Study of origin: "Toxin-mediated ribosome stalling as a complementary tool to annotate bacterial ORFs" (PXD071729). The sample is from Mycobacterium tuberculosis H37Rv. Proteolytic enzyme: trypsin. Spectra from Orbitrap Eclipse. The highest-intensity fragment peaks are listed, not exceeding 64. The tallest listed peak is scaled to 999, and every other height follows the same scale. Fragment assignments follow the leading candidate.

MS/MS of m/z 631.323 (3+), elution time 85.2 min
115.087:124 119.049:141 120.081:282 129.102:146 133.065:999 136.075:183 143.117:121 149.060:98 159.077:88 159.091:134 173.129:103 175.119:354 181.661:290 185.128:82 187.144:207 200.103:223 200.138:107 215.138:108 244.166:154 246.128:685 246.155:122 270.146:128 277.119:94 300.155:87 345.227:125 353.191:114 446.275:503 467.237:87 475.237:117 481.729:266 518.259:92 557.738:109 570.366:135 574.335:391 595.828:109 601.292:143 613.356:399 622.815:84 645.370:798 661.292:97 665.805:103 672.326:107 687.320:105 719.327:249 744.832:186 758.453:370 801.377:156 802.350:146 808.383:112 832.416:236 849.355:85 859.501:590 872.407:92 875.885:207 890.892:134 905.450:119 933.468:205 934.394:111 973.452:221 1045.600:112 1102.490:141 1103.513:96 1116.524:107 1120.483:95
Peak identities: immonium F at 120.081; y1 at 175.119; b3 at 200.103; y3 at 345.227; y4 at 446.275; b5 at 475.237; y5 at 574.335; y6 at 645.370; b7 at 661.292; y7 at 758.453; y8 at 859.501; b10 at 934.394; y10 at 1045.600
ID: GAAQFDAGESVTLAQTGLR
Confidence: very strong, 99%
Mods: none; Molecular formula: C80H130N24O29; Cleavages seen: 12 of 18; Source protein: Phenolphthiocerol/phthiocerol polyketide synthase subunit C (ppsC, P96202); Protein positions: 1353-1371; Taxon: Mycobacterium tuberculosis; Measured neutral mass: 1890.947 Da; Stretches of unproven order: G1-A3, Q4-F5, D6-A7, G8-E9, G17-L18